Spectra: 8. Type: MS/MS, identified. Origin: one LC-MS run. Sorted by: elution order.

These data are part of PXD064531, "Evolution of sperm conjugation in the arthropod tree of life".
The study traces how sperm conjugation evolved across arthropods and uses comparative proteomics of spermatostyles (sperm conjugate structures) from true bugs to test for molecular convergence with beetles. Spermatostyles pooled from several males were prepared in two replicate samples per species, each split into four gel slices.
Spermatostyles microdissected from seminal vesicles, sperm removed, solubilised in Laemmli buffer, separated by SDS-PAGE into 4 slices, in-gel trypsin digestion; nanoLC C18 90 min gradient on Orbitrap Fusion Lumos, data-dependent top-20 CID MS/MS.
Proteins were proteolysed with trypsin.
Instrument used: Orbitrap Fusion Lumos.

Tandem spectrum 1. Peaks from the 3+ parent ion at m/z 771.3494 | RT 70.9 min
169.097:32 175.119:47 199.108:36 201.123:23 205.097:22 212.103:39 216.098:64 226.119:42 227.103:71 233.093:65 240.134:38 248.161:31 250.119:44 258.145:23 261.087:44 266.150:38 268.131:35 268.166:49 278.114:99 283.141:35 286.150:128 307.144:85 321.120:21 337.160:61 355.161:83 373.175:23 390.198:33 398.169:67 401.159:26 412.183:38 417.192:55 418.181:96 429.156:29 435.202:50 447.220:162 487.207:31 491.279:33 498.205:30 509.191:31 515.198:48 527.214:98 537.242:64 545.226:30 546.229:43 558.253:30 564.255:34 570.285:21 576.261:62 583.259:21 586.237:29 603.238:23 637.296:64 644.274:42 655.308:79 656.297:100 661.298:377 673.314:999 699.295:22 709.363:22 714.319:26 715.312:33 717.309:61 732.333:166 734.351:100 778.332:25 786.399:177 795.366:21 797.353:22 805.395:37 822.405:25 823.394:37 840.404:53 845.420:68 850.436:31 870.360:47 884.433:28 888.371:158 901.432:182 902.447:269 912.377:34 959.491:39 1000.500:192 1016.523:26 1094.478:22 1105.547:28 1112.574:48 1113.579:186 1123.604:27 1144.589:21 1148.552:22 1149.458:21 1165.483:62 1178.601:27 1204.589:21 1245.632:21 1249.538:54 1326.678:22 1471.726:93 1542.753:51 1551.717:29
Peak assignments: 673.31: y(6) | 1000.50: y(9) | 901.43: y(8) | 786.40: y(7) | 447.22: y(4) | 656.30: y(6)-NH3 | 278.11: b(2) | 527.21: internal PEGNE | 655.31: y(6)-H2O | 398.17: internal PEGN | 216.10: internal SGA | 576.26: y(5) | 1165.48: b(12) | 337.16: y(6)^2+ | 261.09: b(2)-NH3 | 250.12: a(2) | 546.23: b(5)-NH3 | 390.20: y(3) | 545.23: b(5)-H2O | 558.25: y(5)-H2O | 778.33: b(8) | 258.15: y(2)-H2O | 373.18: y(3)-NH3 | 1204.59: y(11)
Best candidate: YNPSTSGATDNGFVDIPEGNEK, 99%

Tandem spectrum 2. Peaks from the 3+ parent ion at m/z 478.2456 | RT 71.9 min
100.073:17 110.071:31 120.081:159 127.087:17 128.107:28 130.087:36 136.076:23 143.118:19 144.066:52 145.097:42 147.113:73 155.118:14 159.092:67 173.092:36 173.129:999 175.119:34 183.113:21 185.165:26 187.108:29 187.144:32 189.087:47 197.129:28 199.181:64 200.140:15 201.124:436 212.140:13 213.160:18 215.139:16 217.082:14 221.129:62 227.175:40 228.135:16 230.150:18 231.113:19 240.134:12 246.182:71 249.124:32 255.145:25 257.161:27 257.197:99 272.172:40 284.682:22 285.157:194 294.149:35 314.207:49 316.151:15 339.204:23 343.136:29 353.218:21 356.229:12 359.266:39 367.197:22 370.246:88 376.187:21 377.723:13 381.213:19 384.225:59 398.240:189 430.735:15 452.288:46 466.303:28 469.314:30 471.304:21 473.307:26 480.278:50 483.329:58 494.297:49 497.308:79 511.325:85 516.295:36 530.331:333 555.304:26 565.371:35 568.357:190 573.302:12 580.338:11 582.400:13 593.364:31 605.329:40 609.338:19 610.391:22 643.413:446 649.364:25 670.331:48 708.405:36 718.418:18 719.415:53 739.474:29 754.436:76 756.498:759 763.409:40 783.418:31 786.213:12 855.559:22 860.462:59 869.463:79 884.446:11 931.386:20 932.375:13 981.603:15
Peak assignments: 568.36: y(5) | 120.08: imm(F) | 869.46: y(7) | 754.44: y(6) | 159.09: imm(W) | 189.09: a(2) | 272.17: y(2) | 175.12: y(1) | 255.15: y(2)-NH3 | 284.68: y(5)^2+ | 471.30: y(4) | 217.08: b(2) | 377.72: y(6)^2+
Best candidate: DTFTVDWPAKPR, 90%

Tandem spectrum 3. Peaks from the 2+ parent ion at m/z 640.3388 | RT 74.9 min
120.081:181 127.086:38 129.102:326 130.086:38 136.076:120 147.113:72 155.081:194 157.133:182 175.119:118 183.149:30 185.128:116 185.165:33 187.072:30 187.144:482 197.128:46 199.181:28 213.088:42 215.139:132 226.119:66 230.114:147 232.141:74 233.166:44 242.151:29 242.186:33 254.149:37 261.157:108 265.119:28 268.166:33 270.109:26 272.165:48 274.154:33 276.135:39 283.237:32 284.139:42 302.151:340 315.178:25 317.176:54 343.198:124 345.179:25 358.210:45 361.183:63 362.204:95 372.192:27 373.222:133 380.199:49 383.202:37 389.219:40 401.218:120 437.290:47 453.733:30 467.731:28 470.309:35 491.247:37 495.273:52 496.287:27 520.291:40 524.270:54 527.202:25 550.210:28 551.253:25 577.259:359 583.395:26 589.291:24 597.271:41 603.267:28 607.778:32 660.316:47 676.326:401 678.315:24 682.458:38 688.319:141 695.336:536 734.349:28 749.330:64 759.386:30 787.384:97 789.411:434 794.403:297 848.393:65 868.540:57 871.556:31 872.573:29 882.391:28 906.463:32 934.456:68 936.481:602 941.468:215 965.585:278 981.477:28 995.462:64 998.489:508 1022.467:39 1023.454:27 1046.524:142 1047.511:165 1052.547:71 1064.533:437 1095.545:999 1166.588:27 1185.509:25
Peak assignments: 1095.55: y(10) | 695.34: y(6) | 998.49: y(9) | 302.15: internal PGF | 129.10: y(1)-H2O | 794.40: y(7) | 941.47: y(8) | 157.13: a(2) | 120.08: imm(F) | 401.22: internal PGFV | 185.13: b(2) | 261.16: y(2) | 362.20: y(3) | 147.11: y(1) | 226.12: internal APG | 130.09: y(1)-NH3 | 491.25: y(4) | 981.48: y(9)-NH3 | 1166.59: y(11) | 345.18: y(3)-NH3 | 678.32: y(6)-NH3
Best candidate: IAPGFVFGETNK, 99%
Looks chimeric with: TIQFLVSEEGR, charge 2, m/z 639.84; its peaks: 175.12: y(1) | 215.14: b(2) | 232.14: y(2) | 343.20: b(3) | 361.18: y(3) | 577.26: y(5) | 676.33: y(6) | 789.41: y(7) | 936.48: y(8) | 1064.53: y(9)

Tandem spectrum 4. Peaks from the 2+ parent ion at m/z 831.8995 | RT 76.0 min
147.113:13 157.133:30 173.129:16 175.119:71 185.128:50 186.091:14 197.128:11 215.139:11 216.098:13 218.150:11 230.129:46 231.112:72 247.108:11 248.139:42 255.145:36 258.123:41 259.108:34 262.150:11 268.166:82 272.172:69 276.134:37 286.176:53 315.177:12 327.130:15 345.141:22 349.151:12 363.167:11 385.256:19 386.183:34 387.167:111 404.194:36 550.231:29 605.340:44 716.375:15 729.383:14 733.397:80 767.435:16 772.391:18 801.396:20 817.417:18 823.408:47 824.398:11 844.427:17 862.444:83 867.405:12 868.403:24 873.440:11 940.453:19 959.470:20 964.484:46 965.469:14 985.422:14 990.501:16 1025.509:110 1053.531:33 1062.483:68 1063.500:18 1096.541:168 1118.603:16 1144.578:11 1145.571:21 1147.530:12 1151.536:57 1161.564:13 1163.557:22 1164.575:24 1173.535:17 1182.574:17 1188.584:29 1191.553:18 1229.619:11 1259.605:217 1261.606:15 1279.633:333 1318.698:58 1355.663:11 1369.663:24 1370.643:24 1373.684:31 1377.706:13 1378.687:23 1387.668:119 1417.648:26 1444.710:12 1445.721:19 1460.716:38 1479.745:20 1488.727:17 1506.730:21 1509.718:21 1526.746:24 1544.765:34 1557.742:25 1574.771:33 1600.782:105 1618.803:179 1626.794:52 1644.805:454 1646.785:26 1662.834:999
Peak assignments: 1259.61: y(10) | 1096.54: y(9) | 1387.67: y(11) | 387.17: b(3)-NH3 | 1025.51: y(8) | 862.44: y(7) | 733.40: y(6) | 175.12: y(1) | 272.17: y(2) | 605.34: y(5) | 248.14: a(2) | 258.12: b(2)-H2O | 276.13: b(2) | 255.15: y(2)-NH3 | 404.19: b(3) | 386.18: b(3)-H2O | 259.11: b(2)-NH3 | 550.23: b(4)-NH3 | 1369.66: y(11)-H2O | 1370.64: y(11)-NH3 | 385.26: y(3) | 844.43: y(7)-H2O | 716.38: y(6)-NH3 | 349.15: internal QGY | 363.17: internal QYA
Best candidate: QFQYAYEQGYLPR, 99%

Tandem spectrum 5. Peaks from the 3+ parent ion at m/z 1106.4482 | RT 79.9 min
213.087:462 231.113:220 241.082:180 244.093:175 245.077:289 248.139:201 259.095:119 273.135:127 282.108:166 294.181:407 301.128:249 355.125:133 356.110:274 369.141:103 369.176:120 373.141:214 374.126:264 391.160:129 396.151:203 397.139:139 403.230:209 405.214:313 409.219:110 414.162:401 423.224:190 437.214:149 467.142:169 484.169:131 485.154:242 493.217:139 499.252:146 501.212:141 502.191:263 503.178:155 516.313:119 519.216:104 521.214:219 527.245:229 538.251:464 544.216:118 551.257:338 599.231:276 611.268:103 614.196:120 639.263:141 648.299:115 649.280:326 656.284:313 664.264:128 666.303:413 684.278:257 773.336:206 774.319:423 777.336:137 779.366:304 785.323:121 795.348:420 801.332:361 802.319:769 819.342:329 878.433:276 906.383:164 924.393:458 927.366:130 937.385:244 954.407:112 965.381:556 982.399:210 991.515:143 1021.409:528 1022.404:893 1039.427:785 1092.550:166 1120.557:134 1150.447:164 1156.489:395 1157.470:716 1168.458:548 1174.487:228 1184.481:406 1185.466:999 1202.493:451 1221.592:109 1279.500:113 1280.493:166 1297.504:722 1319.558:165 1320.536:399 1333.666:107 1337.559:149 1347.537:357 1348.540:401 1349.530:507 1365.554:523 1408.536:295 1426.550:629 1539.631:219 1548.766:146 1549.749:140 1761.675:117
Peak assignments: 1185.47: b(9)-NH3 | 1022.40: b(8)-NH3 | 1039.43: b(8) | 802.32: b(6)-NH3 | 1297.50: y(10) | 1426.55: y(11) | 965.38: b(7)-NH3 | 1168.46: y(9) | 1021.41: b(8)-H2O | 1365.55: b(10) | 538.25: y(4) | 213.09: internal PD | 924.39: y(7) | 1202.49: b(9) | 795.35: y(6) | 666.30: y(5) | 294.18: y(2) | 1184.48: b(9)-H2O | 414.16: internal PDSN | 1348.54: b(10)-NH3 | 801.33: b(6)-H2O | 1347.54: b(10)-H2O | 819.34: b(6) | 649.28: y(5)-NH3 | 405.21: y(3)-H2O | 656.28: internal PDSNLE | 1408.54: y(11)-H2O | 245.08: internal ED | 502.19: b(4)-NH3 | 301.13: internal YH | 937.39: b(15)-H2O^2+ | 527.25: internal PDSNL | 1174.49: a(9) | 521.21: internal YHYG | 1539.63: y(12) | 982.40: b(7) | 248.14: a(2) | 423.22: y(3) | 244.09: internal DQ | 1280.49: y(10)-NH3 | 1150.45: y(9)-H2O | 906.38: y(7)-H2O | 1337.56: a(10) | 501.21: b(4)-H2O | 777.34: y(6)-H2O | 391.16: b(3) | 664.26: b(5)-H2O | 273.14: internal YH-CO | 544.22: internal DQYH | 1761.68: b(14)-NH3 | 648.30: y(5)-H2O | 1279.50: y(10)-H2O | 954.41: a(7) | 519.22: b(4)
Best candidate: QFDQYHYGYYPDSNLEEEDEEQDEFK, 99%
Looks chimeric with: LGEHNIDVLEGNEQFINAAK, charge 2, m/z 1106.06; its peaks: 403.23: y(4) | 437.21: b(4) | 516.31: y(5) | 551.26: b(5) | 779.37: b(7) | 878.43: b(8) | 991.52: b(9) | 1120.56: b(10) | 1333.67: y(12)

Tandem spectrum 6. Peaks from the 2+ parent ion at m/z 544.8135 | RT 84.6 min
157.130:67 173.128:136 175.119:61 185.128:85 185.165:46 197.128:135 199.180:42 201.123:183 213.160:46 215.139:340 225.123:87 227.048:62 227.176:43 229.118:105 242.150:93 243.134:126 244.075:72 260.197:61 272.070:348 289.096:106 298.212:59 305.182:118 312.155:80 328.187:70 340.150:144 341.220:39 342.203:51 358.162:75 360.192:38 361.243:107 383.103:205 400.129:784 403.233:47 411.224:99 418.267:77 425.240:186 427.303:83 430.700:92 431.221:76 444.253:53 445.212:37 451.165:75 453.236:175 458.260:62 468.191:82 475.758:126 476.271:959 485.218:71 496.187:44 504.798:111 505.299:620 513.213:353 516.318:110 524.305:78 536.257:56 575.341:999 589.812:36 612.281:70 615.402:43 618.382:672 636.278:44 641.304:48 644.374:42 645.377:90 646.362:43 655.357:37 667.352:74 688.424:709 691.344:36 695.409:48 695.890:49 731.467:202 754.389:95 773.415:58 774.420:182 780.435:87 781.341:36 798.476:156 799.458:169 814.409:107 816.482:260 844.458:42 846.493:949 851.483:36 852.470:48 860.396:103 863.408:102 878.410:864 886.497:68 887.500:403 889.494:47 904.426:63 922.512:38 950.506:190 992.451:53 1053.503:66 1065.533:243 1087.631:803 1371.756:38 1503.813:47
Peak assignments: 846.49: y(8) | 618.38: y(6) | 505.30: y(5) | 215.14: a(2) | 731.47: y(7) | 453.24: b(4)-H2O | 340.15: b(3)-H2O | 243.13: b(2) | 305.18: y(3) | 225.12: b(2)-H2O | 418.27: y(4) | 358.16: b(3) | 342.20: internal IDL
Best candidate: EIDLLSIGTK, 99%

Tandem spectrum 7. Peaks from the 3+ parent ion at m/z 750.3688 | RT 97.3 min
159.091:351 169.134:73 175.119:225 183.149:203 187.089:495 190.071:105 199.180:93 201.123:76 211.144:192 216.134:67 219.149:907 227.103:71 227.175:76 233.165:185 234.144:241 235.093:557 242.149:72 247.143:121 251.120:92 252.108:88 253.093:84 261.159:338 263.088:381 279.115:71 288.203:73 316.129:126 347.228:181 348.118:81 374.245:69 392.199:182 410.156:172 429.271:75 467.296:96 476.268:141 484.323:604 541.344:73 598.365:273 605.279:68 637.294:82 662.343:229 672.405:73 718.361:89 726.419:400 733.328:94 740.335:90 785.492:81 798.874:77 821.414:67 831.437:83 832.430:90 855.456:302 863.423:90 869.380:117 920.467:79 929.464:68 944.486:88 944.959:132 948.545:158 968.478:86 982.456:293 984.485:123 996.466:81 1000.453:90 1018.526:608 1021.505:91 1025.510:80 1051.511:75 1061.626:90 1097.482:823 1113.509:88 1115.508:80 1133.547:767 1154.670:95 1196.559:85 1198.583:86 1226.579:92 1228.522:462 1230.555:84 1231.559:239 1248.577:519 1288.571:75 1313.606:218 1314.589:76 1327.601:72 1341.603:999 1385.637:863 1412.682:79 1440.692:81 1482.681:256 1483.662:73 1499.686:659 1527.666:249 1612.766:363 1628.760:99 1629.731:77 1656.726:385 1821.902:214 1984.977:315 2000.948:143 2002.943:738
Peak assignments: 219.15: a(2) | 2002.94: y(17) | 159.09: imm(W) | 234.14: y(2) | 662.34: y(5) | 347.23: y(3) | 476.27: y(4) | 247.14: b(2) | 1021.51: y(8) | 1115.51: b(10) | 1051.51: y(18)^2+ | 216.13: y(2)-H2O
Best candidate: FVDGNARPEEIDMLWELSK, 98%
Looks chimeric with: MMFLLLNHDDYEQNPVLR, charge 3, m/z 750.04; its peaks: 175.12: y(1) | 263.09: b(2) | 288.20: y(2) | 410.16: b(3) | 484.32: y(4) | 598.37: y(5) | 726.42: y(6) | 1018.53: y(8) | 1230.56: b(10) | 1248.58: y(10) | 1385.64: y(11) | 1499.69: y(12) | 1612.77: y(13)

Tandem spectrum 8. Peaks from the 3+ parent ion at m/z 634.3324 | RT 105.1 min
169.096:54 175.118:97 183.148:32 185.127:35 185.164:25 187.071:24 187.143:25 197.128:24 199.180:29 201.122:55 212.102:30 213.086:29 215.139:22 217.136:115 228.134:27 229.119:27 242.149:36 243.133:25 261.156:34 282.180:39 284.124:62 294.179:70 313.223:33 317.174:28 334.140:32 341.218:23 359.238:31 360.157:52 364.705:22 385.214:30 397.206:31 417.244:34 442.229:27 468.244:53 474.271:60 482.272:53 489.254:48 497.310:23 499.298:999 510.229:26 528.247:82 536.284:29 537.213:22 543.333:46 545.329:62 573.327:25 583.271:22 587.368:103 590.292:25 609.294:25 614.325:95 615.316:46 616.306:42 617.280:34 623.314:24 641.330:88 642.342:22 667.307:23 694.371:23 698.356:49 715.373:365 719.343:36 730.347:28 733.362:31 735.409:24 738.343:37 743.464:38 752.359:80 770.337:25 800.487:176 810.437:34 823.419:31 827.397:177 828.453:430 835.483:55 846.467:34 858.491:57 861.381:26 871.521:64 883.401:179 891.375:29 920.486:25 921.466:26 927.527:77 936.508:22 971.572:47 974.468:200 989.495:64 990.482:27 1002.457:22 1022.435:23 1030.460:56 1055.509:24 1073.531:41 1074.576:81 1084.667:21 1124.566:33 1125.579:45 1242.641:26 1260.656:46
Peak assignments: 883.40: b(8) | 800.49: y(8) | 587.37: y(5) | 752.36: b(7) | 871.52: y(9) | 1030.46: b(9) | 201.12: a(2) | 1260.66: y(12)-H2O | 743.46: y(7) | 536.28: b(5) | 229.12: b(2) | 623.31: b(6)
Best candidate: DLGIHSEMFAGGVIDLVK, 90%